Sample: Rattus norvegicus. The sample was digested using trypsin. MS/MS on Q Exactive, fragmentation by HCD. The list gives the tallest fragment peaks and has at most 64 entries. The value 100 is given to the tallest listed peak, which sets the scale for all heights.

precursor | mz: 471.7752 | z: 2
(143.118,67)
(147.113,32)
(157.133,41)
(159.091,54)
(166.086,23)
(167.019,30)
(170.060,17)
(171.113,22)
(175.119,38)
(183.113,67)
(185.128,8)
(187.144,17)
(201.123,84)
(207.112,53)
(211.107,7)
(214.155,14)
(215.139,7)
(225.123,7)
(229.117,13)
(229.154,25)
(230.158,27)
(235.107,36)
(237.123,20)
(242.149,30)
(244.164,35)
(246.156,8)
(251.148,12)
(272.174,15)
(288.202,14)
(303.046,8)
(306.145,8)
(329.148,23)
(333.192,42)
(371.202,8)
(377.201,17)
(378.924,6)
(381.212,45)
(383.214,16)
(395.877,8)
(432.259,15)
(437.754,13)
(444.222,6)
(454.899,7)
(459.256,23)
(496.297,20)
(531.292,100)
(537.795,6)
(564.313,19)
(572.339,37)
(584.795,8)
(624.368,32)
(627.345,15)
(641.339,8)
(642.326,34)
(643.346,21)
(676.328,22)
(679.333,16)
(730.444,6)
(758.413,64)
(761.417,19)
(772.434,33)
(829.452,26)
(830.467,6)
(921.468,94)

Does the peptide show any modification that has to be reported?
No modification to report.

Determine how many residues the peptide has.
The peptide has 8 residues.

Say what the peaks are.
y1: 147.113
y2: 333.192
y4: 531.292
y6: 772.434
b2: 171.113
y5-H2O: 641.339
y5-NH3: 642.326
a2: 143.118
W immonium: 159.091

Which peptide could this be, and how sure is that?
GILQPTWK (confidence 95%)

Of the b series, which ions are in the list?
b2.

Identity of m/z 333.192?
What appears at m/z 333.192 is y2, namely the last 2 residues (WK), charge 1+.

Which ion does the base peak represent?
m/z 531.292 is labelled y4, which refers to the last 4 residues (PTWK), charge 1+.